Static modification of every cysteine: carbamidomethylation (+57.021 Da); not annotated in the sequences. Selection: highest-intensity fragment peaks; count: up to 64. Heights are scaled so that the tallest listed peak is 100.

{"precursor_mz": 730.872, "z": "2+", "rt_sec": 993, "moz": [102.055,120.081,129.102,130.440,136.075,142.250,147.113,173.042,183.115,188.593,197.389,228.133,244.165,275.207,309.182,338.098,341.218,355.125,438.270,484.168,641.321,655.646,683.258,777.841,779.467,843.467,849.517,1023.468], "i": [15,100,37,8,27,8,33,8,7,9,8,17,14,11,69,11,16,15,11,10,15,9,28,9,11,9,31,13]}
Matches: {"[-17.0265]-QNEEQALNLYKK": "99%"}
Modifications: cyclisation to pyroglutamate on the N-terminus
Molecular formula: C64H101N17O22
Monoisotopic mass: 1459.7307 Da
Matched intensity: 46%
Cleavages seen: 7 of 11
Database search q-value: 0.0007
Protein match: Putative beta-lactamase HcpD (hcpD, Q9ZMS0)
Organism: Helicobacter pylori
Measured neutral mass: 1459.729 Da
Assignments: 102.055: imm(E), 129.102: y1-H2O, 136.075: imm(Y), 147.113: y1, 275.207: y2, 338.098: b3-NH3, 341.218: int(LNL), 355.125: b3, 438.270: y3, 484.168: b4, 683.258: b6, 849.517: y7, 1023.468: b9

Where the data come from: Recorded for this sample: organism: Helicobacter pylori. For digestion, trypsin was used.